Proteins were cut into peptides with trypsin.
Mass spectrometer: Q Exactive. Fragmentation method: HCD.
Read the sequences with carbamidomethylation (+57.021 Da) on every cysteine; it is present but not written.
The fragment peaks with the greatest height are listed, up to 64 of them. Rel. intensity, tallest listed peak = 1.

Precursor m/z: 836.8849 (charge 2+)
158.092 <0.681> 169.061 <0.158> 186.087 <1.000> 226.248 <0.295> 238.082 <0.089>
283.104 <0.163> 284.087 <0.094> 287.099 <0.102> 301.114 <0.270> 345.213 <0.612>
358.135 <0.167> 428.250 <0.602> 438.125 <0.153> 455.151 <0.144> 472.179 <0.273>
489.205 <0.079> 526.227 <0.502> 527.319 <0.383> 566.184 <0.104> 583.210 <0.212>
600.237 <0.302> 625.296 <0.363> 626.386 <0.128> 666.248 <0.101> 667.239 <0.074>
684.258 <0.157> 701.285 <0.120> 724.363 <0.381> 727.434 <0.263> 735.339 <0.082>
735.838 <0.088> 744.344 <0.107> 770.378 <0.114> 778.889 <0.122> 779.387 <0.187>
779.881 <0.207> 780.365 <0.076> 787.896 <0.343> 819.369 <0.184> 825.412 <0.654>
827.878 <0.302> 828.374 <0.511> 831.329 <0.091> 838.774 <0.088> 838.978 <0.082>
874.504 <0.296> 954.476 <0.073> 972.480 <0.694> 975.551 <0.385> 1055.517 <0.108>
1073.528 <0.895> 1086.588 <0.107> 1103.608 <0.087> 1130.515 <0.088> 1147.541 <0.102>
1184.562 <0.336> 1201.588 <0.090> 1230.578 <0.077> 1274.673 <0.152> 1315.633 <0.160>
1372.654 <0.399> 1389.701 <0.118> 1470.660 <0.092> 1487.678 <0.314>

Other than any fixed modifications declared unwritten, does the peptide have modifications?
Yes. The peptide carries the following: phosphorylation on T12.

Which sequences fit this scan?
NADGNQTFTVVT[+79.9663]PTK
How sure: probable, 90%
Alternative assignments: NADGNQTFTVVTPT[+79.9663]K (unlikely, 10%)
The site of the modification is ambiguous.

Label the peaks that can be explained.
345.213	y3
526.227	y4
625.296	y5
724.363	y6
825.412	y7
972.480	y8
1073.528	y9
1201.588	y10
1315.633	y11
1372.654	y12
1487.678	y13
744.344	y13^2
186.087	b2
301.114	b3
358.135	b4
472.179	b5
600.237	b6
701.285	b7
1147.541	b11
428.250	y4-H3PO4
527.319	y5-H3PO4
626.386	y6-H3PO4
727.434	y7-H3PO4
874.504	y8-H3PO4
954.476	y8-H2O
975.551	y9-H3PO4
1055.517	y9-H2O
1103.608	y10-H3PO4
1184.562	y10-NH3
1274.673	y12-H3PO4
1389.701	y13-H3PO4
1470.660	y13-NH3
735.339	y13-H2O^2
169.061	b2-NH3
283.104	b3-H2O
284.087	b3-NH3
455.151	b5-NH3
583.210	b6-NH3
684.258	b7-NH3
831.329	b8-NH3
1130.515	b11-NH3
1230.578	b12-H3PO4
158.092	a2
787.896	precursor-H3PO4^2
827.878	precursor-H2O^2
828.374	precursor-NH3^2
287.099	DGN internal
735.838	y13-H2O^2+i

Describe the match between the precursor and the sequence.
The m/z should be 836.8825 in theory, so the error is +2.8 ppm.

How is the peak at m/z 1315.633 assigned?
The ion at m/z 1315.633 is y11, corresponding to the last 11 residues (NQTFTVVTPTK), charge 1+.

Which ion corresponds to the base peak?
m/z: 186.087 | Ion: b2 | Description: the first 2 residues (NA), charge 1+